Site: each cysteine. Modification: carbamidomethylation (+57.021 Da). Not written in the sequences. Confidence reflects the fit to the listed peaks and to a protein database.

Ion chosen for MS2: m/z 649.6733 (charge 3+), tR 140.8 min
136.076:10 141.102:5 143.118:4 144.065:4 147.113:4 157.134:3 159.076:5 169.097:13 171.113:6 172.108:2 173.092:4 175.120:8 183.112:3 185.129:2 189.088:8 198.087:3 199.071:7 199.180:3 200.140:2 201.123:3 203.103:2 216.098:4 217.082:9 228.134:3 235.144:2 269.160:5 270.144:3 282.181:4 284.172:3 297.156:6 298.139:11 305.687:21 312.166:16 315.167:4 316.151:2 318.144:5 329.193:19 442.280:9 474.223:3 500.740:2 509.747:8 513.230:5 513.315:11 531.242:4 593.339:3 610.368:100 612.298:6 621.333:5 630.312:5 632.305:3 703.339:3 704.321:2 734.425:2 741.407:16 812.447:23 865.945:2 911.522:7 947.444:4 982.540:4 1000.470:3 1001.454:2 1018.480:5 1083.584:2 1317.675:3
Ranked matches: {"DTVNTVYATAVAMPALPGR": "99%"}
PTMs: none
Formula: C85H139N23O27S
Theoretical neutral mass: 1945.9931 Da
Error: +2.5 ppm
Matched intensity: 82%
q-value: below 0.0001
Protein: Nematode cuticle collagen N-terminal domain-containing protein (col-122, Q22183)
Protein positions: 54-72
Organism: Caenorhabditis elegans
Precursor neutral mass: 1945.998 Da
Residues whose order the peaks leave open: D1-T2, N4-T5, Y7-A8, P17-G18
Explained peaks:
- 136.076: imm Y
- 141.102: internal PA-CO
- 143.118: internal AV-CO
- 157.134: internal AL-CO
- 169.097: internal PA
- 171.113: internal AV
- 173.092: internal AT
- 175.120: y1
- 183.112: internal TV-H2O
- 185.129: internal AL
- 189.088: a2
- 198.087: internal NT-H2O
- 199.071: b2-H2O
- 201.123: internal TV
- 216.098: internal NT
- 217.082: b2
- 282.181: internal PAL
- 297.156: internal TVN-H2O
- 298.139: b3-H2O
- 305.687: y6^2
- 312.166: y3-NH3
- 315.167: internal TVN
- 316.151: b3
- 329.193: y3
- 442.280: y4
- 513.230: b5-H2O
- 513.315: y5
- 531.242: b5
- 593.339: y6-NH3
- 610.368: y6
- 612.298: b6-H2O
- 630.312: b6
- 741.407: y7
- 812.447: y8
- 911.522: y9
- 947.444: b9-H2O
- 982.540: y10
- 1018.480: b10-H2O
- 1083.584: y11

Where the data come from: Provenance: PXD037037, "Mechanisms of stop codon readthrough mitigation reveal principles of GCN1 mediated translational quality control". Organisms in this study: Caenorhabditis elegans and Homo sapiens. Peptides were produced with trypsin as the protease. The fragmentation method was HCD, and the measurements were made on Q Exactive HF.